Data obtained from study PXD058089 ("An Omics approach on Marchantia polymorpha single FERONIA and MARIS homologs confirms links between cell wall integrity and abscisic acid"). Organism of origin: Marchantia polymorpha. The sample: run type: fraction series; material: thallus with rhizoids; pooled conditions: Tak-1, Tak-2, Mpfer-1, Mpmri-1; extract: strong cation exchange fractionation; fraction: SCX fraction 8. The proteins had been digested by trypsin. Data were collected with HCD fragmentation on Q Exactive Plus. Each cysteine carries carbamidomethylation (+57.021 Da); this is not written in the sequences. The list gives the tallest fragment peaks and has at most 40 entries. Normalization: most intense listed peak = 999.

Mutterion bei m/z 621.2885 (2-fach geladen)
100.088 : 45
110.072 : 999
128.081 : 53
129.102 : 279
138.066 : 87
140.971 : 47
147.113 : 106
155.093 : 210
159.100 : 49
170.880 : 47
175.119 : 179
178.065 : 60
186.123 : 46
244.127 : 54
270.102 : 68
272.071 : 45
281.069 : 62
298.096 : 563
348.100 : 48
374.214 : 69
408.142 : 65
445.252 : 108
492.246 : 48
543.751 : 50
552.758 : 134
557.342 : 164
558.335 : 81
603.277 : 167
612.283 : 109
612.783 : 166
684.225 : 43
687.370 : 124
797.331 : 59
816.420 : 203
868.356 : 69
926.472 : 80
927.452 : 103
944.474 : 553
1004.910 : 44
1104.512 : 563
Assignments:
y1 175.12
y3 374.21
y4 445.25
y5 558.34
y7 816.42
y8 944.47
y9 1104.51
y9(2+) 552.76
b2 298.10
b6 797.33
b7 868.36
y8-H2O 926.47
y8-NH3 927.45
y9-H2O(2+) 543.75
b3-H2O 408.14
a2 270.10
prec-H2O(2+) 612.28
imm H 110.07
First choice: HCQEELAAQR
Estimated confidence: secure
Mods: only the fixed ones; Monoisotopic mass: 1240.5619 Da; Precursor mass error: +0.5 ppm; Share of listed intensity explained: 67%; Source protein: nicotinate phosphoribosyltransferase (AXG93_4193s1460, A0A176W5L0); Stretches of unproven order: A8-Q9